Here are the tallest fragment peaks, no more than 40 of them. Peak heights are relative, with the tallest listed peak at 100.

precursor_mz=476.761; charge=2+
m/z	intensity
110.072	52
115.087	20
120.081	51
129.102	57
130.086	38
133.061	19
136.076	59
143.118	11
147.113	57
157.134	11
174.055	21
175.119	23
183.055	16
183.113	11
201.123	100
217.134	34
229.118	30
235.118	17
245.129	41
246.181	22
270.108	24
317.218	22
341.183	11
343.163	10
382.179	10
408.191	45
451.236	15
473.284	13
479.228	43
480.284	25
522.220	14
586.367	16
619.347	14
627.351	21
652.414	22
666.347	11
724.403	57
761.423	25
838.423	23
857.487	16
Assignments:
- 120.081: immonium F
- 129.102: y1-H2O
- 130.086: y1-NH3
- 136.076: immonium Y
- 147.113: y1
- 201.123: a2
- 217.134: internal PF-CO
- 229.118: b2
- 245.129: internal PF
- 246.181: y2
- 317.218: y3
- 382.179: internal FYA
- 408.191: internal PFY
- 479.228: internal PFYA
- 480.284: y4
- 627.351: y5
- 724.403: y6
Candidate peptides:
  VEPFYAVK (99%)
Modified residues: none
Formula: C47H69N9O12
Calculated monoisotopic mass: 951.5066 Da
Intensity explained: 63%
Residues the ladder does not order: V1-E2

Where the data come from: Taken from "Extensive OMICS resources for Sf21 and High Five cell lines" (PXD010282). Organisms in this study: Spodoptera frugiperda and Trichoplusia ni. Conditions of this sample: strain: Sf21; material: cells; extract: tryptic peptides, high pH reversed-phase prefractionated; method: MaxQuant Andromeda peak list, HCD FTMS. Enzyme used for proteolysis: trypsin. The peak lists were processed by MaxQuant, which moves fragments of known charge to their 1+ m/z.